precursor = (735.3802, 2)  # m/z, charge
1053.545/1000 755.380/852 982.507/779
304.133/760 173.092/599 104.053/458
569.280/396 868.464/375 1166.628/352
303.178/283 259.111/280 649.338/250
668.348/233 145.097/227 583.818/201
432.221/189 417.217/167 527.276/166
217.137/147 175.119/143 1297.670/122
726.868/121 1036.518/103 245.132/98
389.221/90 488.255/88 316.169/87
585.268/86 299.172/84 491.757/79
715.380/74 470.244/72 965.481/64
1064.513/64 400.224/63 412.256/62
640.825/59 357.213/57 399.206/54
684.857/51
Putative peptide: TAMLANLSVHEQR
Confidence: 50%
Alternative assignments: TAMLANISVHEQR (50%)
These differ only by I and L, which have the same mass.
Observed mass: 1468.746 Da
Fragment annotation (first sequence):
- y1 +R, 175.119
- y2 +Q, 303.178
- y3 +E, 432.221
- y4 +H, 569.280
- y5 +V, 668.348
- y6 +S, 755.380
- y7 +L, 868.464
- y8 +N, 982.507
- y8^2, 491.757
- y9 +A, 1053.545
- y9^2, 527.276
- y10 +L, 1166.628
- y10^2, 583.818
- y11 +M, 1297.670
- y11^2, 649.338
- y12^2 +A, 684.857
- b2 +TA, 173.092
- b3 +M, 304.133
- b4 +L, 417.217
- b5 +A, 488.255
- b7 +NL, 715.380
- y8-NH3, 965.481
- y9-NH3, 1036.518
- y11-NH3^2, 640.825
- b4-H2O, 399.206
- b5-H2O, 470.244
- b6-NH3, 585.268
- a2, 145.097
- a4, 389.221
- precursor-NH3^2, 726.868
- internal-ML-CO, 217.137
- internal-ML, 245.132
- internal-LAN, 299.172
- internal-AML, 316.169
- internal-LANL, 412.256
- imm(M), 104.053

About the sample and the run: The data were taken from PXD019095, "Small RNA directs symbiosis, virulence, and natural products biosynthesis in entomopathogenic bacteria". The sample is from Photorhabdus laumondii. Protease used: trypsin. Spectrometer: Q Exactive.